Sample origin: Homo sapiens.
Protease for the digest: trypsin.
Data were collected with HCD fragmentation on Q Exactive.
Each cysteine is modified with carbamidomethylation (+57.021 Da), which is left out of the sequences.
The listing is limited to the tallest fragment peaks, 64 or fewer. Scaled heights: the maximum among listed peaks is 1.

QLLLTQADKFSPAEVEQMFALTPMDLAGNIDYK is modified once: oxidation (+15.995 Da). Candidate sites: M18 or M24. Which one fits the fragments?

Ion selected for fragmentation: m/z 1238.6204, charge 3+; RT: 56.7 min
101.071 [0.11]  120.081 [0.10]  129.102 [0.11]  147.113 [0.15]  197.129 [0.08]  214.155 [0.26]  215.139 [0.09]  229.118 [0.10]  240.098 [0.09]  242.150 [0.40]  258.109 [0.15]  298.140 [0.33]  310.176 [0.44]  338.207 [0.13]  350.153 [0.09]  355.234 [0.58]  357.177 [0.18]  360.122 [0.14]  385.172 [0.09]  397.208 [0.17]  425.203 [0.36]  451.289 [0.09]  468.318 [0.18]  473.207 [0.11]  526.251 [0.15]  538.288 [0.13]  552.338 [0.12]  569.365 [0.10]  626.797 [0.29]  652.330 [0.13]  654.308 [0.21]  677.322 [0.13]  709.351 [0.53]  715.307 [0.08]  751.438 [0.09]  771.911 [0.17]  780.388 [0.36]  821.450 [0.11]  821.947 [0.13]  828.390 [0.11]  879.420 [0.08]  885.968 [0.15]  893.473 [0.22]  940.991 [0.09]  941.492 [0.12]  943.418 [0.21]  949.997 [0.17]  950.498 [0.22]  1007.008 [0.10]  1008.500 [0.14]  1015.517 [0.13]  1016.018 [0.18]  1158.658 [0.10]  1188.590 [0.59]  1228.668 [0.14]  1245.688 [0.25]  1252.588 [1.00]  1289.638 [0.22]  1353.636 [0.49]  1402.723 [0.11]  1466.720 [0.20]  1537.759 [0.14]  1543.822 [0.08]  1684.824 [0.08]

M24 bears the modification, and the peptide is QLLLTQADKFSPAEVEQMFALTPM[Oxidation]DLAGNIDYK. A modification at M24 accounts for y11++ at 626.797, y11 at 1252.588 and y12 at 1353.636, whereas one at M18 does not.

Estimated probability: 99%
Peak assignments: 147.113 y1, 310.176 y2, 425.203 y3, 538.288 y4, 652.330 y5, 709.351 y6, 780.388 y7, 893.473 y8, 1008.500 y9, 1252.588 y11, 626.797 y11++, 1353.636 y12, 677.322 y12++, 1466.720 y13, 1537.759 y14, 1684.824 y15, 242.150 b2, 355.234 b3, 468.318 b4, 569.365 b5, 1158.658 b10, 1245.688 b11, 771.911 b14++, 821.450 b15++, 885.968 b16++, 949.997 b17++, 1015.517 b18++, 129.102 y1-H2O, 1188.590 y11-CH4SO, 1289.638 y12-CH4SO, 1402.723 y13-CH4SO, 338.207 b3-NH3, 451.289 b4-NH3, 552.338 b5-NH3, 751.438 b7-NH3, 1228.668 b11-NH3, 940.991 b17-H2O++, 941.492 b17-NH3++, 1007.008 b18-NH3++, 101.071 a1, 214.155 a2, 197.129 internal LT-H2O, 215.139 internal LT, 229.118 internal EV, 240.098 internal EQ-H2O, 258.109 internal EQ, 298.140 internal PAE, 350.153 internal MFA, 357.177 internal VEQ, 360.122 internal PM[Oxidation]D, 385.172 internal SPAE, 397.208 internal PAEV, 473.207 internal PM[Oxidation]DL, 526.251 internal PAEVE, 654.308 internal PAEVEQ, 120.081 immonium F, 821.947 b15++ M+1, 950.498 b17++ M+1, 1016.018 b18++ M+1